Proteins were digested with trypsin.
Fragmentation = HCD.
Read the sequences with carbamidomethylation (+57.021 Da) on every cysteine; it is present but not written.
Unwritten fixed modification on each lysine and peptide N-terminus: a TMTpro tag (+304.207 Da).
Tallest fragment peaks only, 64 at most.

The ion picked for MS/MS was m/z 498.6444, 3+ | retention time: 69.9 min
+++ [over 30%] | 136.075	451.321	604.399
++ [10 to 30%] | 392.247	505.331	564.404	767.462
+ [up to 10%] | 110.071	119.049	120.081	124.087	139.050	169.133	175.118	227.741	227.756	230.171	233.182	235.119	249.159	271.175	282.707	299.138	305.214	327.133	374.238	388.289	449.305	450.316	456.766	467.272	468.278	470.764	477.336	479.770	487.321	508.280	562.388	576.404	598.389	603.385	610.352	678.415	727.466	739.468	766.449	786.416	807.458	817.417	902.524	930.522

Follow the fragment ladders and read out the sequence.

Neutral precursor mass: 1492.911 Da, from m/z 498.6444 at charge 3+.

y series from the C-terminal end, starting value H2O + H+ (19.018):
y1 451.321: +432.303 = K(+304.21)
y2 564.404: +113.083 = L/I
y3 727.466: +163.062 = Y
How far from the last y ion to MH+? 766.45 = a gap, left open

From the N-terminus, the b series, with one proton (1.007) as its origin:
b1 392.247: +391.240 = S with the terminal +304.21
b2 505.331: +113.084 = L/I
b3 604.399: +99.068 = V
b4 767.462: +163.063 = Y
b5 930.522: +163.060 = Y
Subtract the last b ion from the whole peptide (MH+, less water): 545.39 = maybe K(+304.21) + L/I; order not shown

Sequence matched: SLVYYLK (theoretical mass 1492.915 Da). The masses do not tell L from I, so that choice is not read from the ladders.

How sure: almost certain
Explained peaks:
y(1) +K 451.32
y(2) +L 564.40
y(2)++ 282.71
y(3) +Y 727.47
b(1) +S 392.25
b(2) +L 505.33
b(3) +V 604.40
b(4) +Y 767.46
b(5) +Y 930.52
b(2)-H2O 487.32
a(2) 477.34
a(3) 576.40
a(4) 739.47
internal YY-CO 299.14
internal YY 327.13
imm(Y) 136.08
whole tag 305.21